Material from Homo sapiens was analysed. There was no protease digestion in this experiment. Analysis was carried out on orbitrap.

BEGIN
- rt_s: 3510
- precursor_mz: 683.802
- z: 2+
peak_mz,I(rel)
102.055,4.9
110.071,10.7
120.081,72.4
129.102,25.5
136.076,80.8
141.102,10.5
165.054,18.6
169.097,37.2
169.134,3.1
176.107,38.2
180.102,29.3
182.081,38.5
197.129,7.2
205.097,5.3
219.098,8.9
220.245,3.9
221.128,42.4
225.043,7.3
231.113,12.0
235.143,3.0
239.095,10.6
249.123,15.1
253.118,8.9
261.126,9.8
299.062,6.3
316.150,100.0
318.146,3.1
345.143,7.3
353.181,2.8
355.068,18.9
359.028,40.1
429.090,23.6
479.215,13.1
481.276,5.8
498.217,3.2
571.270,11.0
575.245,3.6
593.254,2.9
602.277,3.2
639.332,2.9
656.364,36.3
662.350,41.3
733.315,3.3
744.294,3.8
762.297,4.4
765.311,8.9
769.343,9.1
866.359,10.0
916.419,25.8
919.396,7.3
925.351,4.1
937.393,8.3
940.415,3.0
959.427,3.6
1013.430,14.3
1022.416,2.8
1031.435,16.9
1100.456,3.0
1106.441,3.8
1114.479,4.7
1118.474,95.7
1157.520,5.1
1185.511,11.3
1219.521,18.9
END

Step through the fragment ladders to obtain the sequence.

The precursor is at m/z 683.802, its charge is 2+, and its neutral mass is 1365.589 Da.

From a start of water plus a proton (19.018), the y ions read from the C-terminal end:
y1 182.081: +163.063 = Y
y2 253.118: +71.037 = A
y? 769.343: +516.225 = a gap of unknown composition
y? 916.419: +147.076 = F
y? 1031.435: +115.016 = D
y? 1118.474: +87.039 = S
y? 1219.521: +101.047 = T
Step from the final y ion to the whole peptide (MH+): 147.08 = F

Series: b; read from: N-terminus; start: a proton (1.007):
b2 249.123: +248.116 = a gap that may be F + T (this step gives no order)
b? 1013.430: +764.307 = a gap of unknown composition
b? 1114.479: +101.049 = T
b? 1185.511: +71.032 = A
Remaining mass between the last b ion and MH+ - H2O: 163.08 = Y

The complement of y 769.343 lies 415.17 from b 1013.430: a gap of unknown composition

Partial sequence: FTSDF<gap 415.17>TAY.

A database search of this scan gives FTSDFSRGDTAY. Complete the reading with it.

The gap of 415.17 is SRGD, calculated 415.182.
Calculated mass 1365.584 Da; observed 1365.589 Da.

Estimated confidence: very high, 99%
Interpreted peaks: y1 (182.081); y2 (253.118); y7 (769.343); y8 (916.419); y9 (1031.435); y10 (1118.474); y11 (1219.521); b2 (249.123); b9 (1013.430); b10 (1114.479); b11 (1185.511); b11²⁺ (593.254); y10-H2O (1100.456); b2-H2O (231.113); b3-H2O (318.146); b9-H2O²⁺ (498.217); a2 (221.128); a11 (1157.520); Imm-F (120.081); Imm-Y (136.076)